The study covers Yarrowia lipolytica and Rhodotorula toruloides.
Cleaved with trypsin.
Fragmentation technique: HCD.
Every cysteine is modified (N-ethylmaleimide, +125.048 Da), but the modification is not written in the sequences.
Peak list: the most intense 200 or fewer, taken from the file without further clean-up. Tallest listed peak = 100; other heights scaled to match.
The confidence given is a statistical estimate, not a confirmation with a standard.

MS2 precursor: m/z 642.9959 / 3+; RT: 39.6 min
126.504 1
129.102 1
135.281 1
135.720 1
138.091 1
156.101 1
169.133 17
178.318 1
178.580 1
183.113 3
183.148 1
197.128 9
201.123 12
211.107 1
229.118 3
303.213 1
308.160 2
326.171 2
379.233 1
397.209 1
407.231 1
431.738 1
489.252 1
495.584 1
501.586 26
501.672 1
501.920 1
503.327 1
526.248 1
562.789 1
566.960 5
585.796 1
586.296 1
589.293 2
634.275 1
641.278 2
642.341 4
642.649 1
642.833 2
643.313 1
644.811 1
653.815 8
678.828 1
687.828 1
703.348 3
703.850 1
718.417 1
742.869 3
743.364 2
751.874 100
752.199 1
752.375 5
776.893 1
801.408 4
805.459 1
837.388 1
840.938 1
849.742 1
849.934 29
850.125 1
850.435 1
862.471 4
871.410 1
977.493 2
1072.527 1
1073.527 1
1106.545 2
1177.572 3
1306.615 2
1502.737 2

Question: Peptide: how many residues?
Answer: Length: 18 residues.

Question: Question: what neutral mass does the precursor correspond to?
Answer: It is 1925.966 Da, since (m/z − 1.00728) × 3 gives that value.

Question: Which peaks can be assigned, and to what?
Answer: 303.21 [y2] | 503.33 [y4] | 718.42 [y6] | 805.46 [y7] | 862.47 [y8] | 431.74 [y8++] | 977.49 [y9] | 489.25 [y9++] | 1106.55 [y10] | 1177.57 [y11] | 589.29 [y11++] | 1306.62 [y12] | 653.82 [y12++] | 703.35 [y13++] | 1502.74 [y14] | 751.87 [y14++] | 801.41 [y15++] | 849.93 [y16++] | 566.96 [y16+++] | 229.12 [b2] | 326.17 [b3] | 129.10 [y1-H2O] | 644.81 [y12-H2O++] | 742.87 [y14-H2O++] | 840.94 [y16-H2O++] | 211.11 [b2-H2O] | 308.16 [b3-H2O] | 407.23 [b4-H2O] | 201.12 [a2] | 169.13 [int(VP-CO)] | 197.13 [int(VP)] | 397.21 [int(PVEA)] | 526.25 [int(PVEAE)] | 641.28 [int(PVEAED)] | 703.85 [y13++ M+1] | 752.38 [y14++ M+1] | 850.44 [y16++ M+1]

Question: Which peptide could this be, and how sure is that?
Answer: EVPVPVEAEDGSSQTVRK
Assignment confidence: high